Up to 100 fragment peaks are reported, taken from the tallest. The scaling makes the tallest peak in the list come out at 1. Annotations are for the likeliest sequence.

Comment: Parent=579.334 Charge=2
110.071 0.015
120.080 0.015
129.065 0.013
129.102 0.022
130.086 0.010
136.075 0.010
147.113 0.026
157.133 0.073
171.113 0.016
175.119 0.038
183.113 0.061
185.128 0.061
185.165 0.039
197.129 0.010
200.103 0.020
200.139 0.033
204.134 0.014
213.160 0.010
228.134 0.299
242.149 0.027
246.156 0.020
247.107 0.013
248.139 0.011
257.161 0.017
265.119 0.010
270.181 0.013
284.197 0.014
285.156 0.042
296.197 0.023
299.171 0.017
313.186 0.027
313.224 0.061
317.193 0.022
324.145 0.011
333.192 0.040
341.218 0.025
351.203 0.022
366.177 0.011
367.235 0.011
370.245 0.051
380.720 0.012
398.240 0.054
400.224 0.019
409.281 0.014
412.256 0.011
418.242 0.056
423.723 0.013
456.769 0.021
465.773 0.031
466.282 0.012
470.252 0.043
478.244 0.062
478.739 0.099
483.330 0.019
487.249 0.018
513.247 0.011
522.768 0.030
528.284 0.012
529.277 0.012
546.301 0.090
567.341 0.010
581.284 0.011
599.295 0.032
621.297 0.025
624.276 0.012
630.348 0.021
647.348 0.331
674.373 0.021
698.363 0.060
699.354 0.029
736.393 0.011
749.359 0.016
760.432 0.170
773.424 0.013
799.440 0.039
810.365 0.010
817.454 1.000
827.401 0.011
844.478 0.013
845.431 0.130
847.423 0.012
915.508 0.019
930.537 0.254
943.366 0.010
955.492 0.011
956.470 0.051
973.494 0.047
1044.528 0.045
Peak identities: y8+ 817.454; y6+ 647.348; b3+ 228.134; y9+ 930.537; y7+ 760.432; y5+ 546.301; a4+ 313.224; y4+ 418.242; b5+ 398.240; a5+ 370.245; y8-H2O+ 799.440; internal VI-CO 185.165; y1+ 175.119; a3+ 200.139; y9++ 465.773; b4+ 341.218; y3+ 317.193; y9-H2O++ 456.769; y2+ 246.156; internal IG 171.113; internal IGL 284.197; b2+ 129.065; internal GVI 270.181; y7++ 380.720; y5-NH3+ 529.277; internal VI 213.160
Ranked matches: {"AGVIGLTQTAAR": "99%"}
PTMs: none | Elemental formula: C49H88N16O16 | Theoretical neutral mass: 1156.6564 Da | Bonds covered: 10 of 11 | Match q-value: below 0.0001 | Species: Homo sapiens | Neutral mass: 1156.653 Da | Order not shown by the fragments: A1-G2
Likely interfering peptide: LAQFVEHWK (2+, m/z 579.31): y1+ 147.113; b2+ 185.128; b3+ 313.186; y2+ 333.192; y3+ 470.252; y4+ 599.295; y5+ 698.363; y6+ 845.431; y7+ 973.494; y8+ 1044.528

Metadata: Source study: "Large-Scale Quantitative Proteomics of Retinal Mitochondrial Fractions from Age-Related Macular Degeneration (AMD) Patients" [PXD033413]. The biological source of the sample is Homo sapiens. Protease: trypsin. Mass spectrometer used: Orbitrap Fusion Lumos.